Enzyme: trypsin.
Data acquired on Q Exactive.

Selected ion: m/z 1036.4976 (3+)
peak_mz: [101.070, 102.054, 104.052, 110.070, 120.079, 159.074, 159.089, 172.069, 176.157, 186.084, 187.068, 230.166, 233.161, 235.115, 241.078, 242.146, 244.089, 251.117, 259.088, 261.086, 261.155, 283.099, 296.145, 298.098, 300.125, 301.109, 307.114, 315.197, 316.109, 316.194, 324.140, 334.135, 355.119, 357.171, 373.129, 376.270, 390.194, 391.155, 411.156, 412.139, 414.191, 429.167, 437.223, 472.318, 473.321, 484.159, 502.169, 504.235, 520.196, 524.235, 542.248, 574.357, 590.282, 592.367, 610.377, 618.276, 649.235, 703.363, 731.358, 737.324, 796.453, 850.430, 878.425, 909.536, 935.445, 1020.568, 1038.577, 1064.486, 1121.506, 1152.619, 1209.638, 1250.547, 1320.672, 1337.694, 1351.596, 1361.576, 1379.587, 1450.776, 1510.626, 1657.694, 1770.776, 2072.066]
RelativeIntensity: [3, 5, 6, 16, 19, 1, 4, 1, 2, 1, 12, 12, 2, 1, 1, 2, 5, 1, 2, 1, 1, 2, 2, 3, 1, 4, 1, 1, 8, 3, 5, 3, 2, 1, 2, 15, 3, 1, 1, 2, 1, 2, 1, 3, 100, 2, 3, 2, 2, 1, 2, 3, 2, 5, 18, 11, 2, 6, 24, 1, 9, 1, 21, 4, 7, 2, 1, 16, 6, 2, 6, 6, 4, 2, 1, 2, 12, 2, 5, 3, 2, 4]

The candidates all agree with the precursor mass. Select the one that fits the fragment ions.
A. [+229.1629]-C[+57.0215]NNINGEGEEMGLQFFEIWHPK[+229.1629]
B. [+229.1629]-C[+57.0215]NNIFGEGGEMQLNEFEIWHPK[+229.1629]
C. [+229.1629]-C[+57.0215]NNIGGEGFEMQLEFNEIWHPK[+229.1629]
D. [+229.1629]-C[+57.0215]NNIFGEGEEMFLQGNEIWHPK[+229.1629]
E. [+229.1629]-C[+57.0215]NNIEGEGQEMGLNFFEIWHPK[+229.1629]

D = [+229.1629]-C[+57.0215]NNIFGEGEEMFLQGNEIWHPK[+229.1629]. b and y ions that find a matching peak: 10 for A, 14 for B, 11 for C, 23 for D and 10 for E.

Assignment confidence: fairly confident, 90%
Explained peaks: imm(Q) at 101.070, imm(E) at 102.054, imm(M) at 104.052, imm(H) at 110.070, imm(F) at 120.079, GE-CO internal at 159.074, imm(W) at 159.089, GN internal at 172.069, QG internal at 186.084, GE internal at 187.068, whole tag at 230.166, IF-CO internal at 233.161, HP internal at 235.115, EE-H2O internal at 241.078, LQ internal at 242.146, NE internal at 244.089, EE internal at 259.088, EM internal at 261.086, IF internal at 261.155, GNE-H2O internal at 283.099, WH-CO internal at 296.145, EGE-H2O internal at 298.098, QGN internal at 300.125, GNE internal at 301.109, EGE internal at 316.109, WH internal at 324.140, FGE internal at 334.135, NEI internal at 357.171, GEGE internal at 373.129, y(1) at 376.270, b(1) at 390.194, FGEG internal at 391.155, GNEI internal at 414.191, QGNE internal at 429.167, IWH internal at 437.223, y(2) at 473.321, b(2) at 504.235, a(3) at 590.282, y(3)-H2O at 592.367, y(3) at 610.377, b(3) at 618.276, a(4) at 703.363, b(4) at 731.358, y(4) at 796.453, a(5) at 850.430, b(5) at 878.425, y(5) at 909.536, b(6) at 935.445, y(6)-H2O at 1020.568, y(6) at 1038.577, b(7) at 1064.486, b(8) at 1121.506, y(7) at 1152.619, y(8) at 1209.638, b(9) at 1250.547, y(9)-NH3 at 1320.672, y(9) at 1337.694, a(10) at 1351.596, b(10)-H2O at 1361.576, b(10) at 1379.587, y(10) at 1450.776, b(11) at 1510.626, b(12) at 1657.694, b(13) at 1770.776